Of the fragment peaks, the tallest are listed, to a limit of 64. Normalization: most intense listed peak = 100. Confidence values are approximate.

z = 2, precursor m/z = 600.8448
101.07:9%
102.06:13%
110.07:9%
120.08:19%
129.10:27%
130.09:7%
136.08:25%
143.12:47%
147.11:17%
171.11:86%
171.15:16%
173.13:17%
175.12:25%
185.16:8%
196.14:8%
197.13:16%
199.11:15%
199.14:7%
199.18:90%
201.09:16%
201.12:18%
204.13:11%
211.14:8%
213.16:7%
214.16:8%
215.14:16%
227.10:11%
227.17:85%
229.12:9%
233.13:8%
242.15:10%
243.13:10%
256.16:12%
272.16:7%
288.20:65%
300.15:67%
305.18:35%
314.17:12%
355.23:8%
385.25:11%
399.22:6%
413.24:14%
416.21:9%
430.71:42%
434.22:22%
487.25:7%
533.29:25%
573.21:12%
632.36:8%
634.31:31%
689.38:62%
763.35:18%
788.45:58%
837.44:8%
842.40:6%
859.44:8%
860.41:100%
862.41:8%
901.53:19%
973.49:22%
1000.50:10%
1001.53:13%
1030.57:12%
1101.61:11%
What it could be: {"VAEIVGVVETGK": "confident, 99%"}
PTMs: none
Molecular formula: C53H93N13O18
Error: -0.9 ppm
Bonds covered: 11 of 11
Measured neutral mass: 1199.675 Da
Order taken from the database: none
Matched peaks:
  171.11 b2
  300.15 b3
  689.38 y7
  788.45 y8
  143.12 a2
  305.18 y3
  129.10 y1-H2O
  533.29 y5
  434.22 y4
  901.53 y9
  147.11 y1
  413.24 b4
  102.06 immonium E
  314.17 int(AEI)
  256.16 int(VGV)
  1030.57 y10
  385.25 a4
  1101.61 y11
  204.13 y2
  416.21 y4-H2O
  355.23 int(VGVV)
  632.36 y6
  130.09 y1-NH3
  272.16 a3
  399.22 int(EIVG)

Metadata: organism=Drosophila melanogaster. For digestion, trypsin was used. Precursors were fragmented using HCD; instrument: Q Exactive.